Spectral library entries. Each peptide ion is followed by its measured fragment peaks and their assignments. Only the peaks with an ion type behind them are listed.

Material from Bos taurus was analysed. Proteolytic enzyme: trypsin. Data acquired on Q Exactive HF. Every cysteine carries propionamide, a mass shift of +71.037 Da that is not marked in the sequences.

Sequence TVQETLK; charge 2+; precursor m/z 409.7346
72.08 15 imm(V)
74.06 12 a1
84.04 7 imm(E-H2O)
84.08 6 imm(K-NH3)
86.10 12 imm(L/I)
101.07 11 imm(Q)
129.10 14 y1-H2O
130.09 6 y1-NH3
147.11 14 y1
173.13 100 a2
183.11 2 b2-H2O
201.12 20 b2
258.11 3 internal QE
260.20 3 y2
300.67 2 y5-H2O(2+)
341.15 3 internal QET-H2O
359.15 2 internal QET
359.21 2 y6(2+)
361.24 5 y3
490.29 4 y4
600.33 8 y5-H2O
601.32 12 y5-NH3
618.34 24 y5
717.42 3 y6
Confidence: 99%

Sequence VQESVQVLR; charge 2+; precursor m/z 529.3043
84.04 31 imm(E-H2O)
86.10 82 imm(L/I)
101.07 19 imm(Q)
102.06 40 imm(E)
175.12 33 y1
211.11 55 b2-NH3
228.13 49 b2
288.20 13 y2
470.77 38 y8-H2O(2+)
515.33 22 y4
614.39 12 y5
701.43 41 y6
830.47 100 y7
941.51 13 y8-NH3
Confidence: 99%